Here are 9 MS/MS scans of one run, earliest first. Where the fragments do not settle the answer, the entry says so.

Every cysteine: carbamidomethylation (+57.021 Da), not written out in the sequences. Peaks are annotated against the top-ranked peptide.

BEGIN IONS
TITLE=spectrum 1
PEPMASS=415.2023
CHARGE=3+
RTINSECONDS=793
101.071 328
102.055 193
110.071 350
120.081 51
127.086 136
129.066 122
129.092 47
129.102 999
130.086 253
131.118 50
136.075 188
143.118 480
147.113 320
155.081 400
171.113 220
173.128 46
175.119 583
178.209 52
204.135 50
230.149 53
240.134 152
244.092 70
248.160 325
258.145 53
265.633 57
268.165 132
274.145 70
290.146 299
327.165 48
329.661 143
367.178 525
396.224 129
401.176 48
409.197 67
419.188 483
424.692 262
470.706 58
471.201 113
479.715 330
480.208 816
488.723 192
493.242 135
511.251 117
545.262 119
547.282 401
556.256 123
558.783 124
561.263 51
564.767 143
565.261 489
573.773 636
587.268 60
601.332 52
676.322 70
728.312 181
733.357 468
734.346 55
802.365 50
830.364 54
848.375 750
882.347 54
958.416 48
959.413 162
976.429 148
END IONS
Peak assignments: nothing assigned
Proposed peptides: unidentified

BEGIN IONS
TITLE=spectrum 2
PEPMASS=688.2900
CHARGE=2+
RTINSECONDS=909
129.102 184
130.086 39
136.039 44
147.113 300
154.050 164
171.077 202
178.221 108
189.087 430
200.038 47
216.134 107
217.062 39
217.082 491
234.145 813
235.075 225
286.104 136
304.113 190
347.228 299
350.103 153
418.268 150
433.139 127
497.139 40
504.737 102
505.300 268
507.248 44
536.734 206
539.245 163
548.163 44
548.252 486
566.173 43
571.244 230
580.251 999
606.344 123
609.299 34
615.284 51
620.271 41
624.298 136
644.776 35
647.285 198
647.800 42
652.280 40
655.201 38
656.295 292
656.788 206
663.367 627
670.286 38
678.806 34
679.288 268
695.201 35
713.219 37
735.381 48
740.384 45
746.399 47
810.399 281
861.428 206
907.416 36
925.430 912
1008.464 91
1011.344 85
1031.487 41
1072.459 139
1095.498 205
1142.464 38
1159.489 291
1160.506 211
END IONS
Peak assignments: nothing assigned
Proposed peptides: unidentified

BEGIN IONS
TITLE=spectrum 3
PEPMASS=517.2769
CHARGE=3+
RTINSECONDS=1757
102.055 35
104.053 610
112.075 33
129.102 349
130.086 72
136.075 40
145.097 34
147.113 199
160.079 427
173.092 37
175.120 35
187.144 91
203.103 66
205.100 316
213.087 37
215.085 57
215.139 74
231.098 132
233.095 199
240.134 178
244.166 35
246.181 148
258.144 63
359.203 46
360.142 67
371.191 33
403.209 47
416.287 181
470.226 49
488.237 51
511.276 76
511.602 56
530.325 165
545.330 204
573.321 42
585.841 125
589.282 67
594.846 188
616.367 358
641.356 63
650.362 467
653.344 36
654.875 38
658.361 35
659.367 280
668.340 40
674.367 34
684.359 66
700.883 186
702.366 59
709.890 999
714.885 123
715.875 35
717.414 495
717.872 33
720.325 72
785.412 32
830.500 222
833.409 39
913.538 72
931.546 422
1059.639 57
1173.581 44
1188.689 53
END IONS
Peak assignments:
y1+ +K	147.113
y2+ +V	246.181
y4+ +GL	416.287
y5+ +E	545.330
y6+ +A	616.367
y7+ +T	717.414
y8+ +L	830.500
y9+ +T	931.546
y10+ +K	1059.639
y10++	530.325
y11+ +E	1188.689
y11++	594.846
y12++ +E	659.367
y13++ +T	709.890
b2+ +MT	233.095
b6+	720.325
b7+ +L	833.409
y1-H2O+	129.102
y1-NH3+	130.086
y9-H2O+	913.538
y11-H2O++	585.841
y12-H2O++	650.362
y13-H2O++	700.883
b2-H2O+	215.085
a2+	205.100
parent-H2O+++	511.276
parent-NH3+++	511.602
int. TA-CO	145.097
int. TA	173.092
int. TL-CO	187.144
int. TE-CO	203.103
int. TE-H2O	213.087
int. TL	215.139
int. TE	231.098
int. EK-H2O	240.134
int. EK	258.144
int. TEE	360.142
int. AEGL	371.191
int. TEEK	488.237
imm. E	102.055
imm. M	104.053
Proposed peptides:
  MTEEKTLTAEGLVK: 0.99

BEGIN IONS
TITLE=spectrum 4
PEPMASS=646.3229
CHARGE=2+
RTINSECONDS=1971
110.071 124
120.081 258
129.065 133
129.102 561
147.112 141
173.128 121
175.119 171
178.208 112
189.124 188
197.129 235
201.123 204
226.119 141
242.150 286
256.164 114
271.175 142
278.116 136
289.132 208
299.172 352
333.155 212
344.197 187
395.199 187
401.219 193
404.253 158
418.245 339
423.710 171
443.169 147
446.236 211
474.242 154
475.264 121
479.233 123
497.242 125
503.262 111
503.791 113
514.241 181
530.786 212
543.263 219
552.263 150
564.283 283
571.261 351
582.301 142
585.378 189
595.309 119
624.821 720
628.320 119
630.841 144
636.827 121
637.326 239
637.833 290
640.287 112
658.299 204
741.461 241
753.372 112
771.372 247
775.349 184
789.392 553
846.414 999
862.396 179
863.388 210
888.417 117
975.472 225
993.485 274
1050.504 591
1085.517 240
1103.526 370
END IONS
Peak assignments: nothing assigned
Proposed peptides: unassigned

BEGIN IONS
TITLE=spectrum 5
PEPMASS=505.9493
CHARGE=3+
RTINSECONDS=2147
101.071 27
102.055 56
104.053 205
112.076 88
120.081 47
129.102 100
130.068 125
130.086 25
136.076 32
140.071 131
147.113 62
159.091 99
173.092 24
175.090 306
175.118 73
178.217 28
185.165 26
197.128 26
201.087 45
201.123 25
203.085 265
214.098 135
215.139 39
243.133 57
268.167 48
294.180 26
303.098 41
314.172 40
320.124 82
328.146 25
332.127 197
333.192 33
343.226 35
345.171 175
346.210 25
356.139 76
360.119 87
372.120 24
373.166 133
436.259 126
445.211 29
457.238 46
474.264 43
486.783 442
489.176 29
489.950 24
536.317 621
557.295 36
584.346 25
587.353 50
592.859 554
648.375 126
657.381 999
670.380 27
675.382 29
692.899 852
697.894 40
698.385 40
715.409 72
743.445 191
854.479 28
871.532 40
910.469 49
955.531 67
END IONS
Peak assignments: nothing assigned
Proposed peptides: unidentified
Several fragments fit a peptide of similar m/z: AKLDELEGALQQAK [z=3] - y1+ 147.113, y3+ 346.210, y4+ 474.264, b5+ 557.295, y5+ 587.353, b6+ 670.380, y7+ 715.409

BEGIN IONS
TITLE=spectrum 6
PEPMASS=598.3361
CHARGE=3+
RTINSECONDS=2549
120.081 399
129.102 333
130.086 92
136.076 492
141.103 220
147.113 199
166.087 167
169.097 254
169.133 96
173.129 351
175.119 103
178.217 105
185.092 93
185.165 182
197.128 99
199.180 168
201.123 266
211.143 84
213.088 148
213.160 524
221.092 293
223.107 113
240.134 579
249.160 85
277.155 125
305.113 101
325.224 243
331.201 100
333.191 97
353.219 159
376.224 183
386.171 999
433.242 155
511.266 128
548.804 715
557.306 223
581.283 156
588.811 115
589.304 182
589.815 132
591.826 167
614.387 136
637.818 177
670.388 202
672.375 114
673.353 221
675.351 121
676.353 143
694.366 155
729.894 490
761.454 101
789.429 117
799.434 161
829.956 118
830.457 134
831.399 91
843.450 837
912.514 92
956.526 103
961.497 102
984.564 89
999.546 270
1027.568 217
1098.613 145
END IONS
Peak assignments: nothing assigned
Proposed peptides: not identified

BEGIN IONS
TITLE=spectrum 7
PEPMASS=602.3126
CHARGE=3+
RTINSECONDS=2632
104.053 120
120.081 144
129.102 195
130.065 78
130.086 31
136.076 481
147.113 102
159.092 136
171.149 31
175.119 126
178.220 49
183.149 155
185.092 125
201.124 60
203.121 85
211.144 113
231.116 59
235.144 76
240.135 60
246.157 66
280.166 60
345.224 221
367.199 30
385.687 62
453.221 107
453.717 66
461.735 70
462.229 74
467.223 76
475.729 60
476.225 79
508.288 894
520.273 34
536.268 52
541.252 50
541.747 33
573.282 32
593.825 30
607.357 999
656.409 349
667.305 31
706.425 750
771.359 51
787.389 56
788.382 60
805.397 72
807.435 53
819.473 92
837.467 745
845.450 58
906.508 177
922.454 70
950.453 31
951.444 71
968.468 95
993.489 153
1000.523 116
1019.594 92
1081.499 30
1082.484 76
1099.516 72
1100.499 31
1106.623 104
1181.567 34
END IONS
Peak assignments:
y1+ +R	175.119
y2+ +A	246.157
y3+ +V	345.224
y4+ +Y	508.288
y5+ +V	607.357
y6+ +V	706.425
y7+ +M	837.467
y8+ +Y	1000.523
b6+	805.397
b7+ +Y	968.468
b8+ +M	1099.516
b2-NH3+	240.135
b2-H2O++	120.081
b4-NH3+	573.282
b6-H2O+	787.389
b6-NH3+	788.382
b7-H2O+	950.453
b7-NH3+	951.444
b7-H2O++	475.729
b7-NH3++	476.225
b8-H2O+	1081.499
b8-NH3+	1082.484
b8-H2O++	541.252
b8-NH3++	541.747
int. MV-CO	203.121
int. MV	231.116
imm. M	104.053
imm. Y	136.076
imm. W	159.092
Proposed peptides:
  QKFWNTYMVVYVAR: 0.99

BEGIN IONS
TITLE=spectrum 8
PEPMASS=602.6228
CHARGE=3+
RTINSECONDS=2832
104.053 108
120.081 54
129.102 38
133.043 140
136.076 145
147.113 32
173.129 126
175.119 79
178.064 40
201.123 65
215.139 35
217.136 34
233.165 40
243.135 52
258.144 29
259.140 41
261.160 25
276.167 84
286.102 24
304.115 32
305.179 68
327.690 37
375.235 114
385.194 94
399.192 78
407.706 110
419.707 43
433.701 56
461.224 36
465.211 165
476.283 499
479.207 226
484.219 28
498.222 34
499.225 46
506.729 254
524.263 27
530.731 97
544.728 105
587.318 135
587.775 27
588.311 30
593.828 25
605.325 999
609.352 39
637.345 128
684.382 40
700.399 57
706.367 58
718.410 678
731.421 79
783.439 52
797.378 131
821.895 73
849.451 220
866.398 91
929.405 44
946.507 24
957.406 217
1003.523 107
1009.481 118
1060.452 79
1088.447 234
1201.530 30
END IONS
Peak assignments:
y1+ +R	175.119
y2+ +T	276.167
y3+ +V	375.235
y4+ +T	476.283
y5+ +E	605.325
y6+ +L	718.410
y7+ +M	849.451
y8+ +C	1009.481
y13++	821.895
b4+	524.263
b5+ +L	637.345
b6+ +C	797.378
b6++	399.192
b7+ +C	957.406
b7++	479.207
b8+ +M	1088.447
b8++	544.728
b9+ +L	1201.530
y2-NH3+	259.140
y5-H2O+	587.318
y6-H2O+	700.399
a5+	609.352
a7+	929.405
a8+	1060.452
int. TV-CO	173.129
int. TV	201.123
int. LE-CO	215.139
int. FL-CO	233.165
int. LE	243.135
int. FL	261.160
imm. M	104.053
imm. F	120.081
imm. C(cam)	133.043
imm. Y	136.076
Proposed peptides:
  YGRFLCCMLETVTR: 0.99

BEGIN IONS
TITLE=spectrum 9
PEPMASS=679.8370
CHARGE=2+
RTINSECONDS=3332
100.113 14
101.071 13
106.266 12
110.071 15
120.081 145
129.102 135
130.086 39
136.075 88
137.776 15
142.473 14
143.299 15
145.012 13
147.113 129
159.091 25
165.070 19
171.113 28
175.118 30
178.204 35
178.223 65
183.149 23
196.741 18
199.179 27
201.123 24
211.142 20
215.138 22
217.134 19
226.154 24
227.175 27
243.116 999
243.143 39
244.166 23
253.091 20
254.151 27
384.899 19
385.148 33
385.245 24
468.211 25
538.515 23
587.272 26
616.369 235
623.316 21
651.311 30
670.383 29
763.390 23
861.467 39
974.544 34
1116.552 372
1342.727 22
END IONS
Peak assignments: nothing assigned
Proposed peptides: no peptide assigned

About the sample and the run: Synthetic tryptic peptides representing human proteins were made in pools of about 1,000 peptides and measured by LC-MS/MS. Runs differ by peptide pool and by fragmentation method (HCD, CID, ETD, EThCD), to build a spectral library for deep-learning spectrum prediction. Recorded for this sample: run type: standard; material: synthetic tryptic peptide pool. Recorded with HCD fragmentation (instrument: Orbitrap Fusion ETD). Sample: chemically synthesised peptides.